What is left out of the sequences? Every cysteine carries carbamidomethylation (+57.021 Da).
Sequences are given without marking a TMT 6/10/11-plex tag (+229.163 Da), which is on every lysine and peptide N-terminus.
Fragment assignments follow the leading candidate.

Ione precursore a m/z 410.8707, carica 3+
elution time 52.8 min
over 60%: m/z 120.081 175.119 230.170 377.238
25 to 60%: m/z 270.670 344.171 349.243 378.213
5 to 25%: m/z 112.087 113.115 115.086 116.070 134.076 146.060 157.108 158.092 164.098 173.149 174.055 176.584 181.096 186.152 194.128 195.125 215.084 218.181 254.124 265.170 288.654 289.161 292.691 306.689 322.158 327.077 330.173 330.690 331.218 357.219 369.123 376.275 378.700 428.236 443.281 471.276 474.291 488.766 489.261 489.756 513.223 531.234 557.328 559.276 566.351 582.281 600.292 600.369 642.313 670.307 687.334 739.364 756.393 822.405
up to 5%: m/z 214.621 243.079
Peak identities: 175.119 [y1 +R] | 331.218 [y2 +R] | 288.654 [y4^2 +MN] | 377.238 [b1 +F] | 474.291 [b2 +P] | 157.108 [y1-18] | 158.092 [y1-17] | 428.236 [y3-17] | 214.621 [y3-17^2] | 559.276 [y4-17] | 330.173 [y5-98^2] | 756.393 [y6-98] | 378.700 [y6-98^2] | 557.328 [b3-98] | 349.243 [a1] | 378.213 [precursor-98^3] | 112.087 [imm. R-17] | 120.081 [imm. F] | 230.170 [tag ion]
Peptide call: FPT[+79.9663]MNRR
Chance of being right: 99%
PTMs: phosphorylation on T3
Monoisotopic mass: 1229.5943 Da
Precursor mass error: -3.3 ppm
Share of listed intensity explained: 56%
Bonds covered: 5 of 6
Precursor neutral mass: 1229.590 Da
Residues whose order the peaks leave open: M4-N5

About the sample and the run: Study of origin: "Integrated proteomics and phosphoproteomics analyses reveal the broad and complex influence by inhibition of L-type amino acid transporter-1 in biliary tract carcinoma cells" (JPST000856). Biological source: Homo sapiens. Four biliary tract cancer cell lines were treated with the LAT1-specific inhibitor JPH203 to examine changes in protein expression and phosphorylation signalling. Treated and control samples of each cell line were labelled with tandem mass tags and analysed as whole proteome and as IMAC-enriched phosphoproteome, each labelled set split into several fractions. Experimental condition: strain: HuCCT1; material: biliary tract cancer cells; extract: IMAC phosphopeptide enrichment. Protein digestion was performed with trypsin. Instrument of acquisition: Q Exactive.